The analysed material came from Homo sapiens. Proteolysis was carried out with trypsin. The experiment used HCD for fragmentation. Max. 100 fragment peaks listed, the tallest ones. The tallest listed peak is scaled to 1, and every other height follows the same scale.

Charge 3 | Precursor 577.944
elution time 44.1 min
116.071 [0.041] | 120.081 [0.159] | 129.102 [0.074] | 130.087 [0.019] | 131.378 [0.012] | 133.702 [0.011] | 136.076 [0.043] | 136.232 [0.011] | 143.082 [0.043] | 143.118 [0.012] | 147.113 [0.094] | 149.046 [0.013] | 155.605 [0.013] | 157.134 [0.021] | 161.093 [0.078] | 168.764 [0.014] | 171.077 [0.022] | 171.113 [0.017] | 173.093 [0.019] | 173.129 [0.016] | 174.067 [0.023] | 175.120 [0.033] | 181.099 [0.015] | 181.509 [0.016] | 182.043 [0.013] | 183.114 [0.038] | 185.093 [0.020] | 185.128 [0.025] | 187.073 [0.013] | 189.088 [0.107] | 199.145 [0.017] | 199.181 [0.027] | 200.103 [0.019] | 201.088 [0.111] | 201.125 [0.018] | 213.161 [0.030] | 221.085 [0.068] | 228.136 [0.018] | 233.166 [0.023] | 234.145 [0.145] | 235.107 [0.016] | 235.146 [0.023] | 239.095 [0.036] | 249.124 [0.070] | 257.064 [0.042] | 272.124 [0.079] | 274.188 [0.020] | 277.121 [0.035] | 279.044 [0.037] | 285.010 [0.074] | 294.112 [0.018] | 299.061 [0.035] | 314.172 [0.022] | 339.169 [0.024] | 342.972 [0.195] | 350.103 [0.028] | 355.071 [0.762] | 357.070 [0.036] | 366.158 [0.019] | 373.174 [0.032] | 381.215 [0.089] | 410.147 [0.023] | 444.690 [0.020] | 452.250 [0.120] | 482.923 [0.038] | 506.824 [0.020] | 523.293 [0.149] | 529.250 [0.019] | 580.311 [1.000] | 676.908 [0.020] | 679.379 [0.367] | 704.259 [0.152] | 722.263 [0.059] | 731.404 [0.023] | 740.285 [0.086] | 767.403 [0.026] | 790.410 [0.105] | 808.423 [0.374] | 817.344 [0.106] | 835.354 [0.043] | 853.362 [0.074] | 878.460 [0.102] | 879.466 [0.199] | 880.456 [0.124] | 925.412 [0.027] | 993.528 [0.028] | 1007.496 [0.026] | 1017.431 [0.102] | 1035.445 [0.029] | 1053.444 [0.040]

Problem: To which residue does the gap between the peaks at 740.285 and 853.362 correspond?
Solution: For a gap of 113.077, the match is leucine or isoleucine (L/I), with residue mass 113.084.

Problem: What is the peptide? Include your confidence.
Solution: STTTSDM(ox)IAEVGAAFSK (prob. 0.99)

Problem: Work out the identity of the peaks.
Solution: 147.11: y1 +K, 234.15: y2 +S, 381.22: y3 +F, 452.25: y4 +A, 523.29: y5 +A, 580.31: y6 +G, 679.38: y7 +V, 808.42: y8 +E, 879.47: y9 +A, 189.09: b2 +ST, 740.29: b7, 853.36: b8 +I, 1053.44: b10 +AE, 129.10: y1-H2O, 130.09: y1-NH3, 790.41: y8-H2O, 171.08: b2-H2O, 272.12: b3-H2O, 373.17: b4-H2O, 722.26: b7-H2O, 835.35: b8-H2O, 161.09: a2, 143.08: int. AA, 157.13: int. IA-CO, 173.09: int. AE-CO, 185.13: int. IA, 200.10: int. GAA, 201.09: int. AE, 228.14: int. VGA, 235.11: int. FS, 314.17: int. IAE, 350.10: int. SDM(ox), 120.08: imm F, 235.15: y2 13C

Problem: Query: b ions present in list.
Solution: b2, b7, b8 and b10.

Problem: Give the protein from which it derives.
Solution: ATP-dependent (S)-NAD(P)H-hydrate dehydratase (NAXD, Q8IW45), residues 327 to 343.

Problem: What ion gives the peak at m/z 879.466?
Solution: The annotation at m/z 879.466 is y9, which stands for the last 9 residues (AEVGAAFSK), charge 1+.

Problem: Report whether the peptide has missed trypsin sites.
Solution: Zero missed sites.